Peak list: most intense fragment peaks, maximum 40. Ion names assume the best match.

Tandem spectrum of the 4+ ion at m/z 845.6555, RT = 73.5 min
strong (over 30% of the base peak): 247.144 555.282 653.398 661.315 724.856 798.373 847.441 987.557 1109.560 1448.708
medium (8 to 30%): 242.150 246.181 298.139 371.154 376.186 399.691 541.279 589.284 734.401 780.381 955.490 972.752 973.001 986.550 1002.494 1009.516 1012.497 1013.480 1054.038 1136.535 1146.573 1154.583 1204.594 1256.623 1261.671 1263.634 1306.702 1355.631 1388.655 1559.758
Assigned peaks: 246.181 is y2 +VK, 661.315 is y6, 798.373 is y7 +H, 399.691 is y7++, 1012.497 is y9 +TI, 1109.560 is y10 +P, 555.282 is y10++, 1256.623 is y11 +F, 247.144 is b2 +VF, 376.186 is b3 +E, 1355.631 is b11, 1388.655 is b24++, 1263.634 is y22-NH3++
First choice: VFEMSQDKNLYHNLCTSLFPTIHGNDEVK (fairly confident)
Chemical formula: C149H227N39O47S2 | Mass error: -2.5 ppm | Matched intensity: 41% | Bonds covered: 10 of 28 | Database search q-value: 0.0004 | Source protein: DNA replication licensing factor MCM6 (Mcm6, P97311) | Protein positions: 337-365 | Residues the ladder does not order: V1-F2, M4-Y11, H12-L18, T21-I22, N25-E27, V28-K29

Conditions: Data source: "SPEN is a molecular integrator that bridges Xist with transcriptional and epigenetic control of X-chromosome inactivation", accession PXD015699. Sample origin: Mus musculus. Conditions of this sample: material: nuclear extract; extract: GFP-trap immunoprecipitate. Digestion enzyme: trypsin. Instrument = Q Exactive HF-X; fragmentation = HCD.